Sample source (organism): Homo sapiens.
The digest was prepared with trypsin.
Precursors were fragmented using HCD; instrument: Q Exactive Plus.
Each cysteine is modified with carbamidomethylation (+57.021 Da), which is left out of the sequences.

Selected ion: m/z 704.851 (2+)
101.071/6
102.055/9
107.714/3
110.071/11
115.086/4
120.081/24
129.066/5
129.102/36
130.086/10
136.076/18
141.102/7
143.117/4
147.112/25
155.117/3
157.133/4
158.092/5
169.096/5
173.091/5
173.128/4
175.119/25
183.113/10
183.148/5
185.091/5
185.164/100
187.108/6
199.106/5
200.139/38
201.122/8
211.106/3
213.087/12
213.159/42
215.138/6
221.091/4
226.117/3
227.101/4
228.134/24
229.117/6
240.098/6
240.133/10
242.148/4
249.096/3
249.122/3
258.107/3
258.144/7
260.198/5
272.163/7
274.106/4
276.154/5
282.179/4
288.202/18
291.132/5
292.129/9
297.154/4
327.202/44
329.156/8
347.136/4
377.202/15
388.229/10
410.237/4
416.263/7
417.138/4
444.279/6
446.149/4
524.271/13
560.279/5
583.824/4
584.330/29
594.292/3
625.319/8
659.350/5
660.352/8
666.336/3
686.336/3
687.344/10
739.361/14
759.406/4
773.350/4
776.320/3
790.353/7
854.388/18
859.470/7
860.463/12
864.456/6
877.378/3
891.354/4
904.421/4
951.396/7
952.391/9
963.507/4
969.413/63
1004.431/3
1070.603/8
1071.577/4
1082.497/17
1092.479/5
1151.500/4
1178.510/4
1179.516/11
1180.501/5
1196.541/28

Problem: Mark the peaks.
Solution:
102.055 immonium E
120.081 immonium F
129.102 y1-H2O
130.086 y1-NH3
147.112 y1
185.164 a2
200.139 internal-IN-CO
201.122 internal-LN(deam)-CO
213.159 b2
228.134 internal-IN
229.117 internal-LN(deam)
249.122 internal-TF
258.144 y2-H2O
276.154 y2
327.202 b3
377.202 y3
446.149 internal-N(deam)DNT
524.271 y4
625.319 y5
739.361 y6
854.388 y7
951.396 y8-H2O
952.391 y8-NH3
969.413 y8
1082.497 y9
1179.516 y10-NH3
1196.541 y10

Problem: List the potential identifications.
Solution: VINLN(deam)DNTFTEK
How sure: 99%